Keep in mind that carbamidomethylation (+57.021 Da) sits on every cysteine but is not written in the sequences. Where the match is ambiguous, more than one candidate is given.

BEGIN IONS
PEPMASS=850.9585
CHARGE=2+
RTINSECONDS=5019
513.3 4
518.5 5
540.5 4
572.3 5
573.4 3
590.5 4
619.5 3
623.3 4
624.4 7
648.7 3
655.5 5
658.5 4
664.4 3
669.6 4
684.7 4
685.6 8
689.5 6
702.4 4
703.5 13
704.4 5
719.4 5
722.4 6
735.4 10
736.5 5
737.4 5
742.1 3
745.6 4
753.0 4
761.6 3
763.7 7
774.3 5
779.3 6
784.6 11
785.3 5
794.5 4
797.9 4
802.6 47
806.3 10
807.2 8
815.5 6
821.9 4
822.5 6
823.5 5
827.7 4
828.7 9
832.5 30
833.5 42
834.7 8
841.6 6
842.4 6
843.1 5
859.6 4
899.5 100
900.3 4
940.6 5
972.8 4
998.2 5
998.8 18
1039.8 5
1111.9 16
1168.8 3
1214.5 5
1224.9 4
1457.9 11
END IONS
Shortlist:
1) FDDVLLVPGESSVVPK, leaning, 70%
Observed mass: 1699.902 Da
Labelled peaks: b5-H2O 572.3; b5 590.5; b6-H2O 685.6; b6 703.5; b6 13C 704.4; y7 745.6; b7-H2O or y8-H2O 784.6; y8 or b7 802.6; y9 899.5; y9 13C 900.3; y10 998.8; y11 1111.9; y12 1224.9; b14 1457.9

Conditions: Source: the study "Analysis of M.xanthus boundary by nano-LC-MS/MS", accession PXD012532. Derived from Myxococcus xanthus DK 1622. Digestion protease: trypsin. Instrument and fragmentation method: LTQ Orbitrap Velos, CID. Fragment tolerance: 0.5 m/z.